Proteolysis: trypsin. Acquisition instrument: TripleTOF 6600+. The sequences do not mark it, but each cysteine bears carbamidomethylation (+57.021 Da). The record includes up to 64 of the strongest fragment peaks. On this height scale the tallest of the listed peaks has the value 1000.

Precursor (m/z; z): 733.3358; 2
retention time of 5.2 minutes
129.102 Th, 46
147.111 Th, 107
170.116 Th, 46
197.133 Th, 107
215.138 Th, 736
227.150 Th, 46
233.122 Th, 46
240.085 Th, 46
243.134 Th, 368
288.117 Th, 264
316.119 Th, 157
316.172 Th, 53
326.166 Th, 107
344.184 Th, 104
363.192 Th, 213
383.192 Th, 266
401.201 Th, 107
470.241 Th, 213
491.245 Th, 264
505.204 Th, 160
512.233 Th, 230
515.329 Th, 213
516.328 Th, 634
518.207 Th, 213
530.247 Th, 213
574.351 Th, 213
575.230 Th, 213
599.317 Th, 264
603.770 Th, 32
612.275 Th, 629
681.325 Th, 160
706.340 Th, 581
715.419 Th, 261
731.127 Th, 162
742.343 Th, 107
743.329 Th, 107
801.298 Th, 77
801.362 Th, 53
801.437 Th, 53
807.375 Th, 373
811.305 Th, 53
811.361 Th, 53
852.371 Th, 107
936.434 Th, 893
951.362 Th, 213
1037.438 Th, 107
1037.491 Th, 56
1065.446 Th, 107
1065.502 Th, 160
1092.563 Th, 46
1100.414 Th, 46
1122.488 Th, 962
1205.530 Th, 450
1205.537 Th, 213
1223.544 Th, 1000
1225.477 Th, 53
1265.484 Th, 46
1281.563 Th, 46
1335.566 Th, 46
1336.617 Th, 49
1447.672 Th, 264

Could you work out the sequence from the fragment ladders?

The precursor sits at m/z 733.3358 with charge 2+, so the neutral mass is 1464.657 Da.

y series from the C-terminal end, starting value H2O + H+ (19.018):
y1 147.111: +128.093 = K
y3 363.192: +216.081 = a gap, perhaps D + T, or E + S
y4 491.245: +128.053 = Q
y6 706.340: +215.095 = a gap, perhaps N + T, or Q + S
y7 807.375: +101.035 = T
y8 936.434: +129.059 = E
y10 1122.488: +186.054 = a gap, perhaps A + D, or E + G
y11 1223.544: +101.056 = T
y12 1336.617: +113.073 = L/I
MH+ minus the last y ion: 129.05 = E

b series, reading in from the N-terminus, initial value a proton (1.007):
b2 243.134: +242.127 = a gap, perhaps E + L/I, or K + N
b3 344.184: +101.050 = T
b4 401.201: +57.017 = G
b5 530.247: +129.046 = E

Sequence with mass gaps: ELTGEET<215.095>Q<216.081>K. L stands for leucine or isoleucine, which have the same mass.

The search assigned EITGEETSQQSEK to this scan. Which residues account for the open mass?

The gap of 215.095 is SQ, calculated 215.091.
The gap of 216.081 is SE, calculated 216.075.
Calculated mass 1464.658 Da; observed 1464.657 Da.

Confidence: almost certain, 99%
Peak identities:
mz,ion
1223.544,y11
1122.488,y10
936.434,y8
215.138,a2
612.275,y11(2+)
706.340,y6
1205.530,y11-H2O
807.375,y7
243.134,b2
383.192,b4-H2O
288.117,int(TGE)
491.245,y4
512.233,b5-H2O
363.192,y3
530.247,b5
147.111,y1
326.166,b3-H2O
401.201,b4
344.184,b3
1336.617,y12
129.102,y1-H2O
603.770,y11-NH3(2+)